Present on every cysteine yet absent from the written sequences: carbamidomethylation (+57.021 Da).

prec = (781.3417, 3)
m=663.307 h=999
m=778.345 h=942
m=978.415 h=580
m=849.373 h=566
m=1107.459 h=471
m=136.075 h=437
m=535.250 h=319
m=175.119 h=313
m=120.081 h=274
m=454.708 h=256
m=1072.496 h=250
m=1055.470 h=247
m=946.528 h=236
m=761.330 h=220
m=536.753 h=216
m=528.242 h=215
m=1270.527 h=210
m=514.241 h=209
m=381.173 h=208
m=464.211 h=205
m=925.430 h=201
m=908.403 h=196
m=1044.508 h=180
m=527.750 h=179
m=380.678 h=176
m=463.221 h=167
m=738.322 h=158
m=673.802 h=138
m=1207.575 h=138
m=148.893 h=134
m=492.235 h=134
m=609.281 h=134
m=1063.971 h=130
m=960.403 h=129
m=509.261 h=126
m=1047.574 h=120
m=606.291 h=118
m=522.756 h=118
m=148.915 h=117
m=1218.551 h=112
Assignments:
y1 +R 175.12
y4 +SSD 464.21
y5 +A 535.25
y6 +A 606.29
y7 +G 663.31
y9 +AD 849.37
y10 +E 978.42
y11 +E 1107.46
y12 +Y 1270.53
y19++ 1063.97
b4 509.26
b8 925.43
b8++ 463.22
b9 +F 1072.50
b9++ 536.75
y10-H2O 960.40
b4-NH3 492.24
b7-NH3 761.33
b7-H2O++ 380.68
b7-NH3++ 381.17
b8-NH3 908.40
b8-NH3++ 454.71
b9-NH3 1055.47
b9-H2O++ 527.75
b9-NH3++ 528.24
b10-NH3 1218.55
b10-H2O++ 609.28
b11-H2O++ 673.80
b12-H2O++ 738.32
a9 1044.51
immonium F 120.08
immonium Y 136.08
Matches: {"QSHRPGDFFYEEADGAASSDR": "99%"}
Modified residues: none; Calculated mass: 2340.9996 Da; Precursor error: +1.6 ppm; Explained intensity: 80%; Bonds covered: 12 of 20; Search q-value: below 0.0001; Protein's organism: Toxoplasma gondii; Order not fixed by the main ion series: Q1-S2, H3-R4, P5-F8, A13-D14, S18-D20

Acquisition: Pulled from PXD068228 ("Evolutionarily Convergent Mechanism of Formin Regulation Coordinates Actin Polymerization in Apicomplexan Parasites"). Sample origin: Toxoplasma gondii ME49. The sample: strain: ME49; extract: in-gel tryptic digest. Enzymatic digestion was performed using trypsin. Acquisition instrument: Orbitrap Eclipse.